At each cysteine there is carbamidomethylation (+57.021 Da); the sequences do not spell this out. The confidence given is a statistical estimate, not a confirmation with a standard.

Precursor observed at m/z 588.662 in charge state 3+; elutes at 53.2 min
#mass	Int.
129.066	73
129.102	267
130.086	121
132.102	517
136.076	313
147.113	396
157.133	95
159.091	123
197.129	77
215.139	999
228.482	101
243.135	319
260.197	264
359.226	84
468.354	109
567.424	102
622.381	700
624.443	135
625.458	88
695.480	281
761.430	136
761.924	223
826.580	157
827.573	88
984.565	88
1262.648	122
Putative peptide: LEYDPNRTAFIALIK, probable
Elemental formula: C82H130N20O23
Calculated monoisotopic mass: 1762.9618 Da
Matched intensity: 59%
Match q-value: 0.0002
Species: Caulobacter vibrioides
Fragment assignments: 215.139 [a2], 622.381 [y11++], 147.113 [y1], 243.135 [b2], 136.076 [imm. Y], 129.102 [y1-H2O], 260.197 [y2], 761.430 [y13++], 130.086 [y1-NH3]

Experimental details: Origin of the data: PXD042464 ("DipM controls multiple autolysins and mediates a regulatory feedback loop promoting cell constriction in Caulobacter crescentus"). Species sampled: Caulobacter vibrioides. The sample: strain: NA1000 derivative; material: cells; extract: anti-FLAG co-immunoprecipitation after formaldehyde crosslinking. For digestion, trypsin was used. Tandem mass spectra were obtained on Q Exactive Plus by means of HCD fragmentation.